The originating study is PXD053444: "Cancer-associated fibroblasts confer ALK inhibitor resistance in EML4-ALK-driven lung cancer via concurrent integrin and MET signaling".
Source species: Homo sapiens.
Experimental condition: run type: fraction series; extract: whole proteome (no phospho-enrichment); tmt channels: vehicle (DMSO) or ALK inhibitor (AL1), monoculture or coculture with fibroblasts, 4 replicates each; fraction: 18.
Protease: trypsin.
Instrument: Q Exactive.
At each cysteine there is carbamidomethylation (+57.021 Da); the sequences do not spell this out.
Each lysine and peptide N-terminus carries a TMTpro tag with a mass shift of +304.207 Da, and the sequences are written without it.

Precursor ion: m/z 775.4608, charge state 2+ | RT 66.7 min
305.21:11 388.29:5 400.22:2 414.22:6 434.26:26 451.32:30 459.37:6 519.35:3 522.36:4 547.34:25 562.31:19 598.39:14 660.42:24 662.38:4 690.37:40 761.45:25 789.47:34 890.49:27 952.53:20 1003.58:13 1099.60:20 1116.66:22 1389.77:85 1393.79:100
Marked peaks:
intact tag 305.21
b_1+ 434.26
y_1+ 451.32
a_2+ 519.35
b_2+ 547.34
y_2+ 598.39
b_3+ 660.42
y_3+ 761.45
b_4+ 789.47
y_4+ 890.49
b_5+ 952.53
y_5+ 1003.58
b_6+ 1099.60
y_6+ 1116.66
Proposed peptide: ELIEYFK, probability 99%
Theoretical neutral mass: 1548.9049 Da; Mass error: +1.4 ppm; Matched intensity: 52%; Bonds covered: 6 of 6; Source protein: Translation initiation factor eIF2B subunit alpha (EIF2B1, Q14232); Species: Homo sapiens; Precursor neutral mass: 1548.907 Da